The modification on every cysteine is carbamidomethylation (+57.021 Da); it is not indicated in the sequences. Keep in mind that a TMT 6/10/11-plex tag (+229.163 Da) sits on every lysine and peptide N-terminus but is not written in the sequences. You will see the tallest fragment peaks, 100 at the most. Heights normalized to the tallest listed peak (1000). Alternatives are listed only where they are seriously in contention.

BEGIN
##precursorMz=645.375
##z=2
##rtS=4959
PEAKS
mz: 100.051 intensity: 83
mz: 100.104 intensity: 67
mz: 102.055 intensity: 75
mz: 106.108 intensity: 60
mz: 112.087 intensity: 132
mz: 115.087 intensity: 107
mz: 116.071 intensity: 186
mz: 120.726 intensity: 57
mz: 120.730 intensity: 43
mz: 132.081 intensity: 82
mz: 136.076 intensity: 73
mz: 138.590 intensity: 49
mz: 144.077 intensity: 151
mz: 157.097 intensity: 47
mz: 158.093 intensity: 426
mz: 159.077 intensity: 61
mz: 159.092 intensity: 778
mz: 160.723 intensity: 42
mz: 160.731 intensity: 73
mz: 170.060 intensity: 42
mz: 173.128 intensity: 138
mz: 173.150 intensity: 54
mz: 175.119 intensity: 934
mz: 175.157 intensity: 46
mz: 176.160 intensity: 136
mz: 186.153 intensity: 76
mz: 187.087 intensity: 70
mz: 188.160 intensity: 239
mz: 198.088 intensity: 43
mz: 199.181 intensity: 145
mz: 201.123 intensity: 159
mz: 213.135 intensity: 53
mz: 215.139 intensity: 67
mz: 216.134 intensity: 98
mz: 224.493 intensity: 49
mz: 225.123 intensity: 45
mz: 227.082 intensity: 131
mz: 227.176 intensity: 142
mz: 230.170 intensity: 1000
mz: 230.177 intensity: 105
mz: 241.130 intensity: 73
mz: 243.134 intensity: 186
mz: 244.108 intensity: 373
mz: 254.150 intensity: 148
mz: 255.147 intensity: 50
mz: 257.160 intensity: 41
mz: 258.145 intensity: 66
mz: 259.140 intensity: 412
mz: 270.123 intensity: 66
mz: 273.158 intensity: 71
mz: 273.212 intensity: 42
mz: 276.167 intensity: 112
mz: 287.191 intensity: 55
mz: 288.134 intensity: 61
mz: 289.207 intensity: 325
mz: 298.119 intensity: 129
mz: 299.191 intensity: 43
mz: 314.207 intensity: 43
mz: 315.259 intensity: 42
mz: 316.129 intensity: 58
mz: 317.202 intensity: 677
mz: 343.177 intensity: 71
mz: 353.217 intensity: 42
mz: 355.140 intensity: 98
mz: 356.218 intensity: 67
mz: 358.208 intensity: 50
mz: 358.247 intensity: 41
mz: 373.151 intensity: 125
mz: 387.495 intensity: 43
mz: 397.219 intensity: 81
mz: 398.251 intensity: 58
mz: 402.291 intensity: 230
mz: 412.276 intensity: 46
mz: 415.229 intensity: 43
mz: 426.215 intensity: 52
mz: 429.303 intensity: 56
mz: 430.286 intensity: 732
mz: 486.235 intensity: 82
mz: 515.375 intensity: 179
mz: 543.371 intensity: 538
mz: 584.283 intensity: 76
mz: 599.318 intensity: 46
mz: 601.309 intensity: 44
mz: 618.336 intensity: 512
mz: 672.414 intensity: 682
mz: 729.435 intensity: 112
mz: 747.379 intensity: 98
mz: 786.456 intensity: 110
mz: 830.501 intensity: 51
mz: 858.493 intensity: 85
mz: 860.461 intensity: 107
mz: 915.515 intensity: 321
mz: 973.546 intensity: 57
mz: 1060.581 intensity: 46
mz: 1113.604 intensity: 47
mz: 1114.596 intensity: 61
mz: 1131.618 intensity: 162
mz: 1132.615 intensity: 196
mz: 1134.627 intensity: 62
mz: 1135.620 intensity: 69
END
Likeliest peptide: SLLEWGVTR (confident)
Mods: only the fixed ones; Monoisotopic mass: 1288.7342 Da; Cleavages seen: 8 of 8; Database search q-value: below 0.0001; Source protein: Lysine-specific demethylase 5 (Kdm5, Q9VMJ7); Residues: 806-814; Protein's organism: Drosophila melanogaster; Residues the ladder does not order: none
Ion assignments: 102.055 immonium E | 112.087 immonium R-17 | 157.097 int. GV | 158.093 y1-17 | 159.092 immonium W | 173.128 int. VT-28 | 175.119 y1 | 199.181 int. LL-28 | 201.123 int. VT | 215.139 int. LE-28 | 225.123 int. LE-18 | 227.176 int. LL | 230.170 intact tag | 243.134 int. LE | 244.108 int. WG | 258.145 int. GVT | 259.140 y2-17 | 276.167 y2 | 288.134 int. EW-28 | 289.207 a1 | 298.119 int. EW-18 | 316.129 int. EW | 317.202 b1 | 343.177 int. WGV | 355.140 int. EWG-18 | 356.218 int. LLE | 358.208 y3-17 | 373.151 int. EWG | 402.291 a2 | 412.276 b2-18 | 415.229 y4-17 | 430.286 b2 | 486.235 int. LEWG | 515.375 a3 | 543.371 b3 | 601.309 y5-17 | 618.336 y5 | 672.414 b4 | 747.379 y6 | 830.501 a5 | 858.493 b5 | 860.461 y7 | 915.515 b6 | 973.546 y8

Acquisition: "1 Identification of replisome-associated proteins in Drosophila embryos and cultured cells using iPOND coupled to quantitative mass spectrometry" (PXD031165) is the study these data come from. Sample from Drosophila melanogaster. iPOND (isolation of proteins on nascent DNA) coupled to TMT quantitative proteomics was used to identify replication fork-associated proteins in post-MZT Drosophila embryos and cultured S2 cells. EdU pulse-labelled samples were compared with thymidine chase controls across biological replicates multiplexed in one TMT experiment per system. Experimental condition: material: whole embryos; time: 3-5 h after egg laying (post-MZT); extract: iPOND streptavidin pull-down of EdU-labelled nascent chromatin; multiplexed conditions: EdU pulse and thymidine chase replicates. Digested with trypsin. The experiment used HCD for fragmentation.